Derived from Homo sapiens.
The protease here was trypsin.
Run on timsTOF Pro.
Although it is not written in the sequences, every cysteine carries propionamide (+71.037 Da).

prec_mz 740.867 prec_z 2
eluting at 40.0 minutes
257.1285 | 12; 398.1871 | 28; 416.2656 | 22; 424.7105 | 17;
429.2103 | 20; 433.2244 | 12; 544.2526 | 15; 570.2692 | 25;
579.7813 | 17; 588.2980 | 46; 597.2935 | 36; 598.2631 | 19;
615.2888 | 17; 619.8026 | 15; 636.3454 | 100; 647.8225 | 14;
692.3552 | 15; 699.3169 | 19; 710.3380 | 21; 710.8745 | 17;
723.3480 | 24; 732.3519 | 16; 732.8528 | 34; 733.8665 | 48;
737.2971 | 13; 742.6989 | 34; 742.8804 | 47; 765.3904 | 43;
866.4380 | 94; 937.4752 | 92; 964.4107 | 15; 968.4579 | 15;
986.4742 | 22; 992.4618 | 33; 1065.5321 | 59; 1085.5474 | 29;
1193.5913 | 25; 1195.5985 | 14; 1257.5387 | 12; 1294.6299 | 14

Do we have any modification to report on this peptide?
Negative.

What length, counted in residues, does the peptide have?
Residue count: 13.

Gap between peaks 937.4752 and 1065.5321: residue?
A residue mass of 128.0586, that of glutamine (Q), matches the observed gap of 128.0569.

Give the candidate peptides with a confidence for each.
WTQQATEGYAGIR
Est. probability: 0.99

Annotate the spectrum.
y4 = 416.2656, int. TQQA = 429.2103, b4 = 544.2526, y11-H2O++ = 588.2980, y11++ = 597.2935, b5-NH3 = 598.2631, b5 = 615.2888, y6 = 636.3454, y12++ = 647.8225, b6-NH3 = 699.3169, prec-NH3++ = 732.3519, y7 = 765.3904, y8 = 866.4380, y9 = 937.4752, y10 = 1065.5321, y11 = 1193.5913, y12 = 1294.6299

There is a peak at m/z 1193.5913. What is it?
The m/z 1193.5913 peak is y11, meaning the last 11 residues (QQATEGYAGIR), charge 1+.

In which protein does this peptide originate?
Dystonin (DST, Q03001), residues 160 to 172.

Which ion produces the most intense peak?
The m/z 636.3454 peak is y6, meaning the last 6 residues (GYAGIR), charge 1+.

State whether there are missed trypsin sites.
No site was missed.